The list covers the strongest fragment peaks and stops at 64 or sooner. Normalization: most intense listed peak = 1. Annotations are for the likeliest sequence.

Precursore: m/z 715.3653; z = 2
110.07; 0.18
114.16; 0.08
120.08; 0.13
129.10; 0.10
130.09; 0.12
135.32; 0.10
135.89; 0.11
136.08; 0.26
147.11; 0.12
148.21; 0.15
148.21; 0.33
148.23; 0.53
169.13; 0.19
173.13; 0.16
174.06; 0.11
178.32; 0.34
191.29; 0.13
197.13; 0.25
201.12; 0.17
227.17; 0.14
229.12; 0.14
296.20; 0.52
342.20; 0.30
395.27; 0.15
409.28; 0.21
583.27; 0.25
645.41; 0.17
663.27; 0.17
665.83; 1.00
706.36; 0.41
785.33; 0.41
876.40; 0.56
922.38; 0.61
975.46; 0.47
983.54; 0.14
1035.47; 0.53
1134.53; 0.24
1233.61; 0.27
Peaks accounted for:
147.11: y1 +K
583.27: y4 +HC[+125.0477]A
785.33: y6 +SD
922.38: y7 +H
1035.47: y8 +L
1134.53: y9 +V
1233.61: y10 +V
665.83: y11^2+ +P
197.13: b2 +VP
296.20: b3 +V
395.27: b4 +V
645.41: b6 +LH
129.10: y1-18
130.09: y1-17
201.12: y2-17
169.13: a2
706.36: precursor-18^2+
409.28: internal PVVL
110.07: imm H
Assignment: VPVVLHSDHC[+125.0477]AK
Est. probability: 99%
Other candidates: n/a
PTMs: N-ethylmaleimide on C10 | Elemental formula: C63H100N18O18S | Calculated monoisotopic mass: 1428.7184 Da | Error: -1.6 ppm | Explained intensity: 58% | Bond coverage: 8 of 11 | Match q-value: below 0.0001 | Measured neutral mass: 1428.716 Da | Termini: one end was not made by the enzyme

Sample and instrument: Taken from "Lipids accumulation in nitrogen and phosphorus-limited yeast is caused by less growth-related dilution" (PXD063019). The study covers Yarrowia lipolytica and Rhodotorula toruloides. Experimental condition: strain: IFO0880; material: cells; method: label-free data-dependent acquisition, Orbitrap Fusion Lumos. The protease used was trypsin. Spectra were acquired by HCD fragmentation.